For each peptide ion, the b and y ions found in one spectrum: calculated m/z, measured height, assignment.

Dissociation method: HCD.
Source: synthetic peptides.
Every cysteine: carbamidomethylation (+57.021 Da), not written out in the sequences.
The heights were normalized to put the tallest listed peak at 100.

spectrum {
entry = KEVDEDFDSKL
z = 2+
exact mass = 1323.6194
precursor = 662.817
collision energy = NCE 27
#Ion m/z, rel_int, label
978.405, 100, b(8)
347.229, 87, y(3)
1065.437, 62, b(9)
1067.489, 44, y(9)
1196.532, 38, y(10)
716.310, 35, b(6)
260.197, 27, y(2)
472.240, 27, b(4)
609.324, 25, y(5)
968.421, 24, y(8)
357.213, 22, b(3)
597.270, 18, b(10)++
853.394, 18, y(7)
601.283, 16, b(5)
863.378, 16, b(7)
258.145, 11, b(2)
724.351, 11, y(6)
462.256, 9, y(4)
1193.532, 7, b(10)
132.102, 5, y(1)
}

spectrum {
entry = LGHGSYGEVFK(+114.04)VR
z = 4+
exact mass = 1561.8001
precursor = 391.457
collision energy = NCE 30
#Ion m/z, rel_int, label
516.325, 100, y(3)
274.187, 96, y(2)
663.394, 88, y(4)
801.353, 43, b(8)
175.119, 39, y(1)
672.310, 28, b(7)
332.200, 23, y(4)++
762.462, 14, y(5)
452.225, 13, b(5)
401.180, 11, b(8)++
615.289, 10, b(6)
308.172, 9, b(3)
365.193, 7, b(4)
900.421, 5, b(9)
381.735, 4, y(5)++
258.666, 2, y(3)++
336.659, 2, b(7)++
891.505, 2, y(6)
154.589, 1, b(3)++
171.113, 1, b(2)
226.616, 1, b(5)++
450.714, 1, b(9)++
464.905, 1, y(11)+++
645.317, 1, b(11)++
948.526, 1, y(7)
}

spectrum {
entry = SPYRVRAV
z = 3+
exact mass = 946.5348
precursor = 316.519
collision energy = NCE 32
#Ion m/z, rel_int, label
382.232, 100, y(6)++
430.759, 61, y(7)++
444.293, 15, y(4)
345.224, 7, y(3)
300.701, 6, y(5)++
118.086, 4, y(1)
189.123, 3, y(2)
380.217, 2, b(6)++
185.092, 1, b(2)
}